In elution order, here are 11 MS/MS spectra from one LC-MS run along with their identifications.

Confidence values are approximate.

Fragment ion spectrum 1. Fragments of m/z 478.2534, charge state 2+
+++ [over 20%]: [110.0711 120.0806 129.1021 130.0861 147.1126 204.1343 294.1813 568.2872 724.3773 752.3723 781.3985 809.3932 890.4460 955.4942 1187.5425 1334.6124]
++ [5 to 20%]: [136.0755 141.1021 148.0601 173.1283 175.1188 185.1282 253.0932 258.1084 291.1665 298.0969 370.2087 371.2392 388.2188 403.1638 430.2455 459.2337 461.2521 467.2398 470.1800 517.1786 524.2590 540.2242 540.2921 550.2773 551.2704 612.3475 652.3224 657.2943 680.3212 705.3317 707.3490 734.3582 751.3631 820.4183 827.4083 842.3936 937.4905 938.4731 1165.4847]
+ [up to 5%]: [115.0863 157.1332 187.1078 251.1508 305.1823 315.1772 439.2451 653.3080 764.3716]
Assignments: y1 147.1126 | y2 204.1343 | y3 291.1665 | y4 388.2188 | b3 467.2398 | b4 568.2872 | b6 752.3723 | b7 809.3932 | y1-18 129.1021 | y1-17 130.0861 | y2-17 187.1078 | y4-18 370.2087 | b4-18 550.2773 | b6-18 734.3582 | a3 439.2451 | a4 540.2921 | a6 724.3773 | a7 781.3985 | prec 955.4942 | immonium F 120.0806 | immonium Y 136.0755
Candidates, best first:
1. RYFTPSGK: 99%
Calculated monoisotopic mass: 954.4923 Da; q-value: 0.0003; Order taken from the database: R1-F3
Likely interfering peptide: HC(cam)IEITGK [z=2] - b2 298.0969 | y3 305.1823 | b4 540.2242 | b5 653.3080 | y7 820.4183

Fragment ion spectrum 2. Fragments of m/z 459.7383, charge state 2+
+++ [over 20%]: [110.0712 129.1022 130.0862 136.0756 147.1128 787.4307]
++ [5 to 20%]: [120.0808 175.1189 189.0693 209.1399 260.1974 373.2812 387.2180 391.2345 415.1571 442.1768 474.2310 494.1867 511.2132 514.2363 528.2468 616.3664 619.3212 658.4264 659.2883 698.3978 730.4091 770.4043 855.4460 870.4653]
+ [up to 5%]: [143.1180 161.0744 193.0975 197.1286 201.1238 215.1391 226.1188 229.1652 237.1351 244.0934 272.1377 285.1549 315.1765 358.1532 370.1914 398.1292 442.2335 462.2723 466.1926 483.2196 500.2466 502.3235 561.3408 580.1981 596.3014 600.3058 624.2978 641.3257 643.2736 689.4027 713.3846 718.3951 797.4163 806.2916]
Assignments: y1 147.1128 | y2 260.1974 | y3 373.2812 | y4 502.3235 | y5 616.3664 | y6 730.4091 | y7 787.4307 | b2 189.0693 | b6 659.2883 | y1-18 129.1022 | y1-17 130.0862 | y6-17 713.3846 | y7-17 770.4043 | a2 161.0744 | internal GNNE 415.1571
Candidates, best first:
1. MGNNELLK: 99%
Calculated monoisotopic mass: 917.4641 Da; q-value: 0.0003; Order taken from the database: none

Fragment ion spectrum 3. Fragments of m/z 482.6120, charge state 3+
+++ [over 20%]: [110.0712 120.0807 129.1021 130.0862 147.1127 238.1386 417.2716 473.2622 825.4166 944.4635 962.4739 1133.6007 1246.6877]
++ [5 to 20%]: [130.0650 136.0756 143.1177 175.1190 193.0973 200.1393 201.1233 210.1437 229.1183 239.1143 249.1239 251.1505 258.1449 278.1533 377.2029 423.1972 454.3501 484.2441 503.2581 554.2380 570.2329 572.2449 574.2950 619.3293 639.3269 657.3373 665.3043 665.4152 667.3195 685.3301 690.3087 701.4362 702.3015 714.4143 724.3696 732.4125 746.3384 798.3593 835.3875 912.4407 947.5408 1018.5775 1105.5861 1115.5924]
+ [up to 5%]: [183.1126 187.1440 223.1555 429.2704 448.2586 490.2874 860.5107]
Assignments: y1 147.1127 | y3 377.2029 | y4 490.2874 | y5 619.3293 | y6 732.4125 | y7 860.5107 | y8 947.5408 | y9 1018.5775 | y10 1133.6007 | y11 1246.6877 | b2 200.1393 | b7 714.4143 | y1-18 129.1021 | y1-17 130.0862 | y2-18 258.1449 | y4-17 473.2622 | y10-18 1115.5924 | b2-17 183.1126
Candidates, best first:
1. AKIDASKLELTEK: 99%
Calculated monoisotopic mass: 1444.8137 Da; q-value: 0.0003; Order taken from the database: A1-K2, T11-E12

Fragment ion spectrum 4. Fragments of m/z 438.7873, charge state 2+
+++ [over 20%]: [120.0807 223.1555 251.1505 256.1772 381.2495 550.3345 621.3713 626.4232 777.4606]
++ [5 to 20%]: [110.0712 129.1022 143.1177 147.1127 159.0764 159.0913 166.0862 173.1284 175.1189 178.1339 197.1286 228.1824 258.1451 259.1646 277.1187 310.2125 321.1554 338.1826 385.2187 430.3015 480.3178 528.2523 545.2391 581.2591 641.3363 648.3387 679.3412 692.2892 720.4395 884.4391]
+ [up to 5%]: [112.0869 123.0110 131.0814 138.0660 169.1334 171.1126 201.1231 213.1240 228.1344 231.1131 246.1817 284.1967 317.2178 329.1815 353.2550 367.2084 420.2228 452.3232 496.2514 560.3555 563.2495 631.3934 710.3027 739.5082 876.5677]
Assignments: y1 147.1127 | y2 246.1817 | y3 317.2178 | y4 430.3015 | y6 626.4232 | y7 739.5082 | b2 251.1505 | b5 560.3555 | b6 631.3934 | y1-18 129.1022 | a2 223.1555 | prec 876.5677 | internal VLA 284.1967 | internal IPV 310.2125 | internal PVLA 381.2495 | internal PVLAV 480.3178 | immonium H 110.0712
Candidates, best first:
1. HIPVLAVK: 99%
Calculated monoisotopic mass: 875.5593 Da; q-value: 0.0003; Order taken from the database: P3-V4
Likely interfering peptide: TGVAIVYR [z=2] - b2 159.0764 | y1 175.1189 | b3 258.1451 | b4 329.1815 | y2 338.1826 | y4 550.3345 | y5 621.3713 | y6 720.4395 | y7 777.4606

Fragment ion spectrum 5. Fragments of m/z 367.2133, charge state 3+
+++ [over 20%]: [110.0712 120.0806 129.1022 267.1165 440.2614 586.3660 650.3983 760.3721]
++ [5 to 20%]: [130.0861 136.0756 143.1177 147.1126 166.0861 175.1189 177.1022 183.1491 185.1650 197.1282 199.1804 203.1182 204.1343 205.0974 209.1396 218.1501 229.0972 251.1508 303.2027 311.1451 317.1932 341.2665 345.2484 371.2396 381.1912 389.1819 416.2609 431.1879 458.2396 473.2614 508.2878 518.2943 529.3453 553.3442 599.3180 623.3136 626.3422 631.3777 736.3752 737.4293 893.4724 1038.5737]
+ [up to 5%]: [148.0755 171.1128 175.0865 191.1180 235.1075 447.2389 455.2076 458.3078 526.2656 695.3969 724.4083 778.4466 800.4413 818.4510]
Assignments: y1 175.1189 | y4 508.2878 | y5 623.3136 | y6 760.3721 | a2 199.1804 | immonium H 110.0712 | immonium Y 136.0756
Candidates, best first:
1. LIIHDVYAR: 98%
Calculated monoisotopic mass: 1098.6186 Da; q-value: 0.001; Order taken from the database: V6-A8

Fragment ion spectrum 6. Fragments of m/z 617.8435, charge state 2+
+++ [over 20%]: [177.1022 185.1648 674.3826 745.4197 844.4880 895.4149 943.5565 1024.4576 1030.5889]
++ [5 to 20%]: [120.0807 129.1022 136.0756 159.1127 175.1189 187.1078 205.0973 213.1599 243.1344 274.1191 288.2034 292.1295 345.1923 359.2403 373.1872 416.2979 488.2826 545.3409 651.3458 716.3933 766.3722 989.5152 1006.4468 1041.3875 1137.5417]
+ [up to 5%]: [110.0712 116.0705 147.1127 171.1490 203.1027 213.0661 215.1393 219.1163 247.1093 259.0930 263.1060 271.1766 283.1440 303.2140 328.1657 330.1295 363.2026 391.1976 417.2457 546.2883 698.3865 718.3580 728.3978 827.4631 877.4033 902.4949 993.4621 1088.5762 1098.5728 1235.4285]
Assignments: y1 147.1127 | y2 303.2140 | y3 416.2979 | y4 545.3409 | y5 674.3826 | y6 745.4197 | y7 844.4880 | y8 943.5565 | y9 1030.5889 | b2 205.0973 | b3 292.1295 | b4 391.1976 | b10 1088.5762 | y1-18 129.1022 | y6-17 728.3978 | y7-17 827.4631 | b3-18 274.1191 | b4-18 373.1872 | a2 177.1022 | a4 363.2026 | internal SV-28 159.1127 | internal SV 187.1078 | internal EI-28 215.1393 | internal EI 243.1344 | internal EE 259.0930 | internal AEE 330.1295 | immonium F 120.0807
Candidates, best first:
1. GFSVVAEEIRK: 99%
Calculated monoisotopic mass: 1233.6717 Da; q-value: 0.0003; Order taken from the database: G1-F2

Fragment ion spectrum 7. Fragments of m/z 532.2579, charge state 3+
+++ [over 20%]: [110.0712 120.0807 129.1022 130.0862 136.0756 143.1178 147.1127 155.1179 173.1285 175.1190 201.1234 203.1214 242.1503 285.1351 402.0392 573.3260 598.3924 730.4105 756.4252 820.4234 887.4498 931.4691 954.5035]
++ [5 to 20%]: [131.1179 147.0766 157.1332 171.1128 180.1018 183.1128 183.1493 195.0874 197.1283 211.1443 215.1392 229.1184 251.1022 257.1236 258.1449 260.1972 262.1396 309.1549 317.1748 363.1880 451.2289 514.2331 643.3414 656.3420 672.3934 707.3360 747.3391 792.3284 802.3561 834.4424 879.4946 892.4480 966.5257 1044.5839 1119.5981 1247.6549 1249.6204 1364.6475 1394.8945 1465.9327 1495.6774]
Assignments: y1 147.1127 | y2 262.1396 | y3 363.1880 | y5 573.3260 | y6 672.3934 | y10 1249.6204 | y11 1364.6475 | y12 1495.6774 | y1-18 129.1022 | y1-17 130.0862 | a2 203.1214 | immonium H 110.0712 | immonium Y 136.0756
Candidates, best first:
1. VMDYYNHVPITDK: 99%
Calculated monoisotopic mass: 1593.7497 Da; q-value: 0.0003; Order taken from the database: Y4-H7, P9-I10

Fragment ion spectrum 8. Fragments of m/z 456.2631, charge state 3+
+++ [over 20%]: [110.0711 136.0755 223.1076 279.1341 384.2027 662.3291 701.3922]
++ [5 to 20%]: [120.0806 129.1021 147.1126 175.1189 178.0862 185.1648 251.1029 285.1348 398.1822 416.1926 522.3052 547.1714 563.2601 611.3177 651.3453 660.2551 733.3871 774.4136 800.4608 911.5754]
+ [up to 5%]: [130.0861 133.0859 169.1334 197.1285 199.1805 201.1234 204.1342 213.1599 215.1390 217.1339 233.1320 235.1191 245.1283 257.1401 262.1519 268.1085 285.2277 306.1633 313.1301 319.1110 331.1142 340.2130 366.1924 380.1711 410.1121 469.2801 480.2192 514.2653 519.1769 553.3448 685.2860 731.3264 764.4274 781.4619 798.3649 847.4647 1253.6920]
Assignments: y1 147.1126 | y10 1253.6920 | b2 201.1234 | b5 553.3448 | b7 781.4619 | y1-18 129.1021 | y1-17 130.0861 | b7-17 764.4274 | immonium Y 136.0755
Candidates, best first:
1. LSRPVVELYYK: 90%
Calculated monoisotopic mass: 1365.7656 Da; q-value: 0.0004; Order taken from the database: R3-V5, V6-E7, L8-Y10

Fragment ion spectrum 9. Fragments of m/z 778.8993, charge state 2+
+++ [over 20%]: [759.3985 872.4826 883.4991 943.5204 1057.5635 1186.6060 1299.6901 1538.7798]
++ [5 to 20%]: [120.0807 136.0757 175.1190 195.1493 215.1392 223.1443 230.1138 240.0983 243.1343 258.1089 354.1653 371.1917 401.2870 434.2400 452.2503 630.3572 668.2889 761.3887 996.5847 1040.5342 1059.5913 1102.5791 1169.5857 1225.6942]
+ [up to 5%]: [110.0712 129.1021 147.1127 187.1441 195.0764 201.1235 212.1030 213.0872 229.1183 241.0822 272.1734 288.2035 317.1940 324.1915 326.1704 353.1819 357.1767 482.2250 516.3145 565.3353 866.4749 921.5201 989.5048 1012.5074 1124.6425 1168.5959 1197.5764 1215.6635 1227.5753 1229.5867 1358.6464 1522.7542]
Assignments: y1 175.1190 | y2 288.2035 | y3 401.2870 | y4 516.3145 | y5 630.3572 | y6 759.3985 | y7 872.4826 | y8 943.5204 | y9 1057.5635 | y10 1186.6060 | y11 1299.6901 | b2 258.1089 | b3 371.1917 | y9-17 1040.5342 | y10-18 1168.5959 | y10-17 1169.5857 | b2-18 240.0983 | b2-17 241.0822 | b3-18 353.1819 | b3-17 354.1653 | b4-18 482.2250 | b6-17 668.2889 | a2 230.1138 | internal DI-28 201.1235 | internal EI-28 215.1392 | internal DI 229.1183 | internal EI 243.1343 | internal IEN 357.1767
Candidates, best first:
1. QEIENALENDILR: 99%
Calculated monoisotopic mass: 1555.7842 Da; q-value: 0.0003; Order taken from the database: Q1-E2

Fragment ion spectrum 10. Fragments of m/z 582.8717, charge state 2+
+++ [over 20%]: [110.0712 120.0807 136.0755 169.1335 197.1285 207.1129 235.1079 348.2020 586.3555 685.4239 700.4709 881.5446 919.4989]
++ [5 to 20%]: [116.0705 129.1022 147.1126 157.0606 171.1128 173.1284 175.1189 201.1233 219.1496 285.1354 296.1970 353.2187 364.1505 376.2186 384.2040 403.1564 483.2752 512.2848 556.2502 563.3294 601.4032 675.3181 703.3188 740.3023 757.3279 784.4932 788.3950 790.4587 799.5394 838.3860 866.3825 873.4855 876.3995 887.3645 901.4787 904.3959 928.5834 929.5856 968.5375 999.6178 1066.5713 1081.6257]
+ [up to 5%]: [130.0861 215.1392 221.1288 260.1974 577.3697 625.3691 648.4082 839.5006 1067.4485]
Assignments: y1 147.1126 | y4 376.2186 | y6 586.3555 | y7 685.4239 | y8 784.4932 | y9 881.5446 | b2 171.1128 | y1-18 129.1022 | y1-17 130.0861 | internal PVV 296.1970 | internal PIAA 353.2187 | internal PVVPIA 577.3697
Candidates, best first:
1. LGIPVVPIAASK: 99%
Calculated monoisotopic mass: 1163.7278 Da; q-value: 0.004; Order taken from the database: L1-G2, P7-I8, A9-S11

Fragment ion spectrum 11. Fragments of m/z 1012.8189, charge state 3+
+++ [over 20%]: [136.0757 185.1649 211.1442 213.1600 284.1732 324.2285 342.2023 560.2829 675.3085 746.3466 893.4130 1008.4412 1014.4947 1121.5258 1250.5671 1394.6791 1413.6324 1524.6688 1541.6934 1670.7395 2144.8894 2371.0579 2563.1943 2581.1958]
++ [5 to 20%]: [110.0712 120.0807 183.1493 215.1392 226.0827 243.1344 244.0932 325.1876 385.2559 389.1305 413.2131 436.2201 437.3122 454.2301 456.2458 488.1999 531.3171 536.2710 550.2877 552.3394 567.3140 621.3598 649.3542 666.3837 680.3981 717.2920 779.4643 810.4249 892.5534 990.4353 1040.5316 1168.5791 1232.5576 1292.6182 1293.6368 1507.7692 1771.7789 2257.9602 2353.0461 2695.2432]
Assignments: y2 284.1732 | y3 413.2131 | y4 560.2829 | y5 675.3085 | y6 746.3466 | y7 893.4130 | y8 1008.4412 | y9 1121.5258 | y10 1250.5671 | y11 1413.6324 | y12 1541.6934 | y13 1670.7395 | y14 1771.7789 | y17 2144.8894 | y18 2257.9602 | y19 2371.0579 | y21 2581.1958 | y22 2695.2432 | b2 213.1600 | b3 342.2023 | b4 456.2458 | b6 666.3837 | b7 779.4643 | b8 892.5534 | y8-18 990.4353 | y10-18 1232.5576 | y12-17 1524.6688 | y19-18 2353.0461 | y21-18 2563.1943 | b5-17 536.2710 | b6-17 649.3542 | a2 185.1649 | internal PL-28 183.1493 | internal PL 211.1442 | internal IE-28 215.1392 | internal EN-18 226.0827 | internal IE 243.1344 | internal EN 244.0932 | internal PLL 324.2285 | internal NPL 325.1876 | internal PLLL 437.3122 | internal IENP 454.2301 | internal ETEQ 488.1999 | internal PLLLD 552.3394 | immonium H 110.0712 | immonium F 120.0807 | immonium Y 136.0757
Candidates, best first:
1. VIENPLLLDEETEQYEIDFADFEHK: 99%
Calculated monoisotopic mass: 3035.4288 Da; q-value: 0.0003; Order taken from the database: V1-I2, P5-L6, D9-E11, H24-K25

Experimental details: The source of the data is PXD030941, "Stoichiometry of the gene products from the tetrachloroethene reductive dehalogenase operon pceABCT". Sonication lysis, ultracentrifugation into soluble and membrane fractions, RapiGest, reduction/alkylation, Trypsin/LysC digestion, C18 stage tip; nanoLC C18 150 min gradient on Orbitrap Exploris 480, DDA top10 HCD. The enzyme used for digestion was trypsin. Instrument used: Orbitrap Exploris 480.